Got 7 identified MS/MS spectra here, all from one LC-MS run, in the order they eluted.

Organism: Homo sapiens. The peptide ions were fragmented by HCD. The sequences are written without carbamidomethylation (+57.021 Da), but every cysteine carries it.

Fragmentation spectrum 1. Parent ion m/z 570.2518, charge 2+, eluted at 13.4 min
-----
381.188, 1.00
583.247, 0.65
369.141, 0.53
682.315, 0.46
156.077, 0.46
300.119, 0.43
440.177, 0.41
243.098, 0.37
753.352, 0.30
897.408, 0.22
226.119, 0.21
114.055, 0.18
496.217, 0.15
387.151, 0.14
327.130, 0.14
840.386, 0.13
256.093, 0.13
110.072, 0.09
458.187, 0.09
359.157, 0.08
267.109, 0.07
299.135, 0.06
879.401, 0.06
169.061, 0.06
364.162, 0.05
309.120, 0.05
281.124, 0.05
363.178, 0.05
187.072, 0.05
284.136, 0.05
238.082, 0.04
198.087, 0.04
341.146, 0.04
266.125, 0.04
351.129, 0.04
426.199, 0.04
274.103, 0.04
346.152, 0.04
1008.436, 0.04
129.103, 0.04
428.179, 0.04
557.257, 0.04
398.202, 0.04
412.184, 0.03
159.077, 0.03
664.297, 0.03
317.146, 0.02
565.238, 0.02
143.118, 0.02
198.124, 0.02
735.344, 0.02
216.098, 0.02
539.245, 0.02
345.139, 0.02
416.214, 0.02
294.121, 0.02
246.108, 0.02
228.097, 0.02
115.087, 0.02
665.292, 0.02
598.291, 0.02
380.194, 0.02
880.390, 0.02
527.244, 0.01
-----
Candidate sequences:
1. [Acetyl]-AEGSAVSDPQH: almost certain
Modified residues: acetylation on the N-terminus; Source protein: Gigaxonin (GAN, Q9H2C0); Location: 2-12; Taxon: Homo sapiens; Order taken from the database: none
Identified fragments:
* 381.188 = y3
* 583.247 = y5
* 369.141 = b4-H2O
* 682.315 = y6
* 156.077 = y1
* 300.119 = b3
* 440.177 = b5-H2O
* 243.098 = b2
* 753.352 = y7
* 897.408 = y9
* 226.119 = int PQ
* 114.055 = b1
* 496.217 = y4
* 387.151 = b4
* 840.386 = y8
* 256.093 = int EGS-H2O
* 110.072 = H immonium
* 458.187 = b5
* 359.157 = a4
* 267.109 = y2-NH3
* 879.401 = y9-H2O
* 169.061 = int EG-H2O
* 364.162 = y3-NH3
* 363.178 = y3-H2O
* 187.072 = int EG
* 284.136 = y2
* 198.087 = int GSA-H2O
* 341.146 = int DPQ
* 266.125 = y2-H2O
* 274.103 = int EGS
* 1008.436 = y10-H2O
* 428.179 = int SDPQ
* 557.257 = b6
* 412.184 = y8-NH3++
* 159.077 = int SA
* 565.238 = y5-H2O
* 198.124 = int PQ-CO
* 735.344 = y7-H2O
* 216.098 = int GSA
* 539.245 = b6-H2O
* 345.139 = int EGSA
* 665.292 = y6-NH3

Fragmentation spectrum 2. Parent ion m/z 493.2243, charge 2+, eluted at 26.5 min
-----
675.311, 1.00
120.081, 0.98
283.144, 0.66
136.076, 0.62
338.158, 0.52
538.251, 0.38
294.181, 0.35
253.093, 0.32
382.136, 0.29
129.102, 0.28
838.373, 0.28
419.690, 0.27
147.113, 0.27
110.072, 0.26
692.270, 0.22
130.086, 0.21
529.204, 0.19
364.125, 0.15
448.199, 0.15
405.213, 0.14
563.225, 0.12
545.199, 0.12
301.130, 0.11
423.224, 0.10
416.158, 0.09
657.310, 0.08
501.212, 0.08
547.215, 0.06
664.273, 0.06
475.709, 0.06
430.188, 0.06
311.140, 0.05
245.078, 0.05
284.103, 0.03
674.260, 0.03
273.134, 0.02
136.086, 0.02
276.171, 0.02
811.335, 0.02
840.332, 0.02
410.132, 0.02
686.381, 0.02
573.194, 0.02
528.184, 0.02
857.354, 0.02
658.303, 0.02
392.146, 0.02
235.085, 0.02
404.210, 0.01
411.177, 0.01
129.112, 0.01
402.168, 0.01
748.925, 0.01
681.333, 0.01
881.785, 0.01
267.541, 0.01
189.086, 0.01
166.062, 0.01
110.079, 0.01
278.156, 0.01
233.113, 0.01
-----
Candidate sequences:
1. FYHDEFK: almost certain
Modified residues: none; Source protein: Gigaxonin (GAN, Q9H2C0); Location: 494-500; Taxon: Homo sapiens; Order taken from the database: none
Identified fragments:
* 675.311 = y5
* 120.081 = F immonium
* 283.144 = a2
* 136.076 = Y immonium
* 338.158 = y5++
* 538.251 = y4
* 294.181 = y2
* 253.093 = int HD
* 382.136 = int HDE
* 129.102 = y1-H2O
* 838.373 = y6
* 419.690 = y6++
* 147.113 = y1
* 110.072 = H immonium
* 692.270 = b5
* 130.086 = y1-NH3
* 529.204 = int HDEF
* 364.125 = int HDE-H2O
* 448.199 = b3
* 405.213 = y3-H2O
* 563.225 = b4
* 545.199 = int YHDE
* 301.130 = int YH
* 423.224 = y3
* 416.158 = int YHD
* 664.273 = a5
* 430.188 = b3-H2O
* 311.140 = b2
* 245.078 = int DE
* 674.260 = b5-H2O
* 273.134 = int YH-CO
* 276.171 = y2-H2O
* 392.146 = int DEF
* 411.177 = y6-NH3++

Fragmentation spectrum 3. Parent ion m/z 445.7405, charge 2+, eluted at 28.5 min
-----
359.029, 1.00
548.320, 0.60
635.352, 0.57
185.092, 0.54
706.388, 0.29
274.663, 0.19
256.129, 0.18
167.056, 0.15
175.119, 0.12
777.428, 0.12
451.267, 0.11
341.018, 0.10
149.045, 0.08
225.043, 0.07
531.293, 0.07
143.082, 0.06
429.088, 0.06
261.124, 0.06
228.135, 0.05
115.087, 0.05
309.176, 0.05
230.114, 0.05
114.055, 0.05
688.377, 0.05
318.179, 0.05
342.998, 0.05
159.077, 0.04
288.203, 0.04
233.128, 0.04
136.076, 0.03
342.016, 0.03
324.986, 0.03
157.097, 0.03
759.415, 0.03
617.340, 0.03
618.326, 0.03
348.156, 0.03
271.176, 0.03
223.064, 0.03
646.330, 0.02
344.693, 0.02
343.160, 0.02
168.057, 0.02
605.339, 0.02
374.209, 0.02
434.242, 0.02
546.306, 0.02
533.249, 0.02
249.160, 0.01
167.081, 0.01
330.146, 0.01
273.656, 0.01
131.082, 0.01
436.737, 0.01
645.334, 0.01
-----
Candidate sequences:
1. [Acetyl]-AAASPYIR: almost certain
Modified residues: acetylation on the N-terminus; Source protein: Gigaxonin (GAN, Q9H2C0); Location: 49-56; Taxon: Homo sapiens; Order taken from the database: none
Identified fragments:
* 548.320 = y4
* 635.352 = y5
* 185.092 = b2
* 706.388 = y6
* 274.663 = y4++
* 256.129 = b3
* 175.119 = y1
* 777.428 = y7
* 451.267 = y3
* 531.293 = y4-NH3
* 143.082 = int AA
* 261.124 = int PY
* 228.135 = a3
* 115.087 = int AA-CO
* 309.176 = y5-H2O++
* 230.114 = int AAS
* 114.055 = b1
* 688.377 = y6-H2O
* 318.179 = y5++
* 159.077 = int AS
* 288.203 = y2
* 233.128 = int PY-CO
* 136.076 = Y immonium
* 157.097 = a2
* 759.415 = y7-H2O
* 617.340 = y5-H2O
* 618.326 = y5-NH3
* 348.156 = int SPY
* 271.176 = y2-NH3
* 344.693 = y6-H2O++
* 343.160 = b4
* 374.209 = int PYI
* 434.242 = y3-NH3
* 167.081 = b2-H2O
* 330.146 = int SPY-H2O
* 131.082 = int AS-CO
* 436.737 = precursor-H2O++

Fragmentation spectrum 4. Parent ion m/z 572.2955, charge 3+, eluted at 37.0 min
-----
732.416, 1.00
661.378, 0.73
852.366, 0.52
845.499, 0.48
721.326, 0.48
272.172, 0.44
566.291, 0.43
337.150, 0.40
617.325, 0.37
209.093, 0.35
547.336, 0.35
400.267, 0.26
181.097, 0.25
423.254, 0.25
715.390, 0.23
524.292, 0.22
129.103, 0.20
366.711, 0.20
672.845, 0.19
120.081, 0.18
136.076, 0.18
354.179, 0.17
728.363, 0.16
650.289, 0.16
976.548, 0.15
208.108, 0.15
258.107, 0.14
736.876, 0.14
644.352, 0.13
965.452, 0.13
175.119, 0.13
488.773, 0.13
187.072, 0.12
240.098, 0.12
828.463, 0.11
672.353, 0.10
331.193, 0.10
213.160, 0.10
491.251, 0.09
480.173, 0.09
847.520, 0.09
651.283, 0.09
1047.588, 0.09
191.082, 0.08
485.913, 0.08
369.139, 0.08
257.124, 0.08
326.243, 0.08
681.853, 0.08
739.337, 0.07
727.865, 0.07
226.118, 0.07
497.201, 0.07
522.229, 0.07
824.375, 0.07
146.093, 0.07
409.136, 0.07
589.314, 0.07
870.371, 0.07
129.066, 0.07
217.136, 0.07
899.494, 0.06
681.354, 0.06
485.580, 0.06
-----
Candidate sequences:
1. QPQQGEAMLANFKPR: almost certain
Modified residues: none; Source protein: Gigaxonin (GAN, Q9H2C0); Location: 255-269; Taxon: Homo sapiens; Order taken from the database: Q1-P2, G5-E6
Identified fragments:
* 732.416 = y6
* 661.378 = y5
* 852.366 = b8-H2O
* 845.499 = y7
* 721.326 = b7-H2O
* 272.172 = y2
* 566.291 = precursor-H2O+++
* 337.150 = b3-NH3
* 617.325 = y11++
* 209.093 = b2-NH3
* 547.336 = y4
* 400.267 = y3
* 423.254 = y7++
* 715.390 = y6-NH3
* 524.292 = y9++
* 366.711 = y6++
* 672.845 = y12-NH3++
* 120.081 = F immonium
* 354.179 = b3
* 650.289 = b6-H2O
* 976.548 = y8
* 208.108 = b2-H2O
* 258.107 = int GEA
* 736.876 = y13-NH3++
* 644.352 = y5-NH3
* 965.452 = b9-H2O
* 175.119 = y1
* 488.773 = y8++
* 187.072 = int GE
* 240.098 = int GEA-H2O
* 672.353 = y12-H2O++
* 331.193 = y5++
* 257.124 = int QQ
* 681.853 = y12++ isotope
* 739.337 = b7
* 226.118 = b2
* 522.229 = b5-NH3
* 870.371 = b8
* 681.354 = y12++

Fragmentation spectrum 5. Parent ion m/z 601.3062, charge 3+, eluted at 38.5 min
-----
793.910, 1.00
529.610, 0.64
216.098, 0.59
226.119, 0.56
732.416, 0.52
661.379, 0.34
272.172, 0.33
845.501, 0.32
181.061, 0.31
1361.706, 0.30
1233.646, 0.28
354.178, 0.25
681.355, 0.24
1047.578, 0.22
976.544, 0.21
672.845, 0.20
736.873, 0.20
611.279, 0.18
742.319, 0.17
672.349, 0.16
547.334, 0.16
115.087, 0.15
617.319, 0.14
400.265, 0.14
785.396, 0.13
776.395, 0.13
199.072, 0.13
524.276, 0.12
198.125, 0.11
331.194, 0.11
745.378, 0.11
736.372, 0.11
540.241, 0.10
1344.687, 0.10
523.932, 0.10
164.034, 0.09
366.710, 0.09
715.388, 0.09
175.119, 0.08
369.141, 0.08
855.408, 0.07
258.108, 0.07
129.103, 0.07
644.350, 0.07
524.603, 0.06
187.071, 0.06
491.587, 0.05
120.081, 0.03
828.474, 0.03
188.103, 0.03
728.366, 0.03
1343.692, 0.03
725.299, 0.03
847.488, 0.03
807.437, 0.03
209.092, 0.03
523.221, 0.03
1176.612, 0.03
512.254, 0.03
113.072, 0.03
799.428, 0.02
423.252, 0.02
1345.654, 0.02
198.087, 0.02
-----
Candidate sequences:
1. SQPQQGEAMLANFKPR: almost certain
Modified residues: none; Source protein: Gigaxonin (GAN, Q9H2C0); Location: 254-269; Taxon: Homo sapiens; Order taken from the database: S1-Q2
Identified fragments:
* 793.910 = y14++
* 529.610 = y14+++
* 216.098 = b2
* 226.119 = int QP
* 732.416 = y6
* 661.379 = y5
* 272.172 = y2
* 845.501 = y7
* 1361.706 = y12
* 1233.646 = y11
* 354.178 = int QPQ
* 681.355 = y12++
* 1047.578 = y9
* 976.544 = y8
* 672.845 = y12-NH3++
* 736.873 = y13-NH3++
* 611.279 = int PQQGEA
* 672.349 = y12-H2O++
* 547.334 = y4
* 617.319 = y11++
* 400.265 = y3
* 785.396 = y14-NH3++
* 199.072 = b2-NH3
* 198.125 = int QP-CO
* 331.194 = y5++
* 745.378 = y13++
* 736.372 = y13-H2O++
* 540.241 = int PQQGE
* 1344.687 = y12-NH3
* 366.710 = y6++
* 715.388 = y6-NH3
* 175.119 = y1
* 258.108 = int GEA
* 644.350 = y5-NH3
* 187.071 = int GE
* 120.081 = F immonium
* 828.474 = y7-NH3
* 188.103 = a2
* 1343.692 = y12-H2O
* 1176.612 = y10
* 423.252 = y7++
* 198.087 = b2-H2O

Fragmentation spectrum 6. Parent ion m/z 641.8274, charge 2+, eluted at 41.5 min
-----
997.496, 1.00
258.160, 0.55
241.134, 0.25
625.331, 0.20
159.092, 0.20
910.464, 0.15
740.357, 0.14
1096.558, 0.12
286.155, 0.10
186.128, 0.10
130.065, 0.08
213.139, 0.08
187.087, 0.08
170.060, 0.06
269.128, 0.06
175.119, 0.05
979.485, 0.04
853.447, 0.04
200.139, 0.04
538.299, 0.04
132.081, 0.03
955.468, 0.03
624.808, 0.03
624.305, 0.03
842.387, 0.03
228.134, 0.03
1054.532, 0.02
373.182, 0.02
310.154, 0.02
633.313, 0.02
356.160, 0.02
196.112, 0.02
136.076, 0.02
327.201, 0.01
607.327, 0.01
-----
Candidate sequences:
1. WVSGLDSSYLR: almost certain
Modified residues: none; Source protein: Gigaxonin (GAN, Q9H2C0); Location: 222-232; Taxon: Homo sapiens; Order taken from the database: S8-L10
Identified fragments:
* 997.496 = y9
* 258.160 = a2
* 625.331 = y5
* 159.092 = W immonium
* 910.464 = y8
* 740.357 = y6
* 1096.558 = y10
* 286.155 = b2
* 175.119 = y1
* 979.485 = y9-H2O
* 853.447 = y7
* 538.299 = y4
* 633.313 = precursor-NH3++
* 136.076 = Y immonium

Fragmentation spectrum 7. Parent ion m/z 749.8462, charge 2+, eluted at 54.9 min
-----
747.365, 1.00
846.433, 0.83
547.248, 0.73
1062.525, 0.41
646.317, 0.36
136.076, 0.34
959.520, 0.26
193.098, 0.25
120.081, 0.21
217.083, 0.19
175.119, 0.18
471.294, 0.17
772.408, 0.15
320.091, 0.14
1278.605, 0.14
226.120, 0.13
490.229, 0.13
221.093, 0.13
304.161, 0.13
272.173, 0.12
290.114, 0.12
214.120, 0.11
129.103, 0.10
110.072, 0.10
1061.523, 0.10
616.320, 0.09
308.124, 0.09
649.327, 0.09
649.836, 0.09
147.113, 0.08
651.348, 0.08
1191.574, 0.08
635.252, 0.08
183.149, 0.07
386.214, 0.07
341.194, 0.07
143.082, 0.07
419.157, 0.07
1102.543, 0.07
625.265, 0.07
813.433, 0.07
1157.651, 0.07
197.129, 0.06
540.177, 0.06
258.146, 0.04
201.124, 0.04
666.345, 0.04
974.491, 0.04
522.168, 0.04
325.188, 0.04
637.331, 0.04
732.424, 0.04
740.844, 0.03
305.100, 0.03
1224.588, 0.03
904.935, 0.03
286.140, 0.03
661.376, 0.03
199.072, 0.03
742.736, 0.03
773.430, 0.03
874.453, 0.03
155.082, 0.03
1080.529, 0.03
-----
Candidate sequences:
1. YSECIVTVGGEER: almost certain
Modified residues: only the fixed ones; Source protein: Gigaxonin (GAN, Q9H2C0); Location: 271-283; Taxon: Homo sapiens; Order taken from the database: Y1-C4, G10-E11
Identified fragments:
* 747.365 = y7
* 846.433 = y8
* 547.248 = y5
* 646.317 = y6
* 136.076 = Y immonium
* 959.520 = y9
* 217.083 = int SE
* 175.119 = y1
* 490.229 = y4
* 304.161 = y2
* 214.120 = int VGG
* 635.252 = b5-H2O
* 540.177 = b4
* 258.146 = int TVG
* 201.124 = int VT
* 522.168 = b4-H2O
* 740.844 = precursor-H2O++
* 199.072 = int SE-H2O